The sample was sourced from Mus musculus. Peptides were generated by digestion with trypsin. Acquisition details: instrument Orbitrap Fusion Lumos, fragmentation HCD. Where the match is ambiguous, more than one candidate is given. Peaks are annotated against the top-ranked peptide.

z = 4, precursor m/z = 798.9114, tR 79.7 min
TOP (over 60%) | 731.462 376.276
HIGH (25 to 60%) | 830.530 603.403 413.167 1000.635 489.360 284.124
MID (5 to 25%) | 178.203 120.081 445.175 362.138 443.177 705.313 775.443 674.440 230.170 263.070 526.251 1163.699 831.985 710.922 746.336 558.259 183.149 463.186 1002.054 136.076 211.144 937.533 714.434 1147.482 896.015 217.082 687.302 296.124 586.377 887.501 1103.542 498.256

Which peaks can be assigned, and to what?
y1 +K(+229.16) (376.276) | y2 +L (489.360) | y3 +N (603.403) | y4 +A (674.440) | y5 +G (731.462) | y6 +V (830.530) | y8 +GI (1000.635) | y9 +Y (1163.699) | b2 +M(+15.99)D (263.070) | b3 +V (362.138) | b4 +T (463.186) | b6 +IE (705.313) | b10 (1147.482) | y3-NH3 (586.377) | y5-NH3 (714.434) | b4-H2O (445.175) | b5-H2O (558.259) | b6-H2O (687.302) | PL-CO internal (183.149) | PL internal (211.144) | SE internal (217.082) | PAD internal (284.124) | PADE internal (413.167) | EPSE internal (443.177) | PADEL internal (526.251) | imm F (120.081) | imm Y (136.076) | cleaved tag (230.170)

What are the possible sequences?
M(+15.99)DVTIEPSEEPLFPADELYGIVGANLK(+229.16)
P(correct): 99%

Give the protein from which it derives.
Methylcrotonoyl-CoA carboxylase beta chain, mitochondrial (Mccc2, Q3ULD5), residues 300 to 326.

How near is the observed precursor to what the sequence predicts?
The m/z calculates to 798.9110, so the error is +0.4 ppm.

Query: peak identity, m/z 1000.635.
m/z 1000.635 is assigned as y8, that is, the last 8 residues (GIVGANLK), charge 1+.